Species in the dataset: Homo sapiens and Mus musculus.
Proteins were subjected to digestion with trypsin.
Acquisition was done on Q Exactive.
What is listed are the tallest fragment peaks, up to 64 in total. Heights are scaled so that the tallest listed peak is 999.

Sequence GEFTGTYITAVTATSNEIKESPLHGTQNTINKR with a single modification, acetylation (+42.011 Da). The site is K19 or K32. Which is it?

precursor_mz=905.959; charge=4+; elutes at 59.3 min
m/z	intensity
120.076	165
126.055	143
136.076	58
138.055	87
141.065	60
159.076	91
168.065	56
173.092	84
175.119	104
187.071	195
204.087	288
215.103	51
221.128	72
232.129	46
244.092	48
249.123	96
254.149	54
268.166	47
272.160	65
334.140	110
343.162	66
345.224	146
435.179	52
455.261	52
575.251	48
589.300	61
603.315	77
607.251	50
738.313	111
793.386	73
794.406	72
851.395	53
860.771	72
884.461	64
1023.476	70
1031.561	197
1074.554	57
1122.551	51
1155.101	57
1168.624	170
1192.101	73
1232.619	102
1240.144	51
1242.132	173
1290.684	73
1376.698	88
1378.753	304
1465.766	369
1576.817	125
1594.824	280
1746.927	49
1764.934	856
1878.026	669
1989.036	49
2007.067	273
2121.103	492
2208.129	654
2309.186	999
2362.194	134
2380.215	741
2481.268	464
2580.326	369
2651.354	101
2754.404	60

With the modification at K19, the peptide reads GEFTGTYITAVTATSNEIK(ac)ESPLHGTQNTINKR. Looking at y12+ at 1378.753, y13+ at 1465.766 and y14+ at 1594.824, the match is with K19, not with K32.

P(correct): 0.85
Interpreted peaks:
mz,ion
136.08,Y immonium
159.08,a2+
173.09,int TA
175.12,y1+
187.07,b2+
221.13,int FT-CO
244.09,int NE
249.12,int FT
254.15,int TAV-H2O
272.16,int TAV
334.14,b3+
435.18,b4+
575.25,b6-H2O+
738.31,b7-H2O+
851.40,b8-H2O+
860.77,y23+++
884.46,y24+++
1023.48,b10-H2O+
1031.56,y9+
1122.55,b11-H2O+
1155.10,y20++
1168.62,y10+
1232.62,y22-NH3++
1290.68,y23++
1376.70,y25++
1378.75,y12+
1465.77,y13+
1576.82,y14-H2O+
1594.82,y14+
1746.93,y15-H2O+
1764.93,y15+
1878.03,y16+
1989.04,y17-H2O+
2007.07,y17+
2121.10,y18+
2208.13,y19+
2309.19,y20+
2362.19,y21-H2O+
2380.22,y21+
2481.27,y22+
2580.33,y23+
2651.35,y24+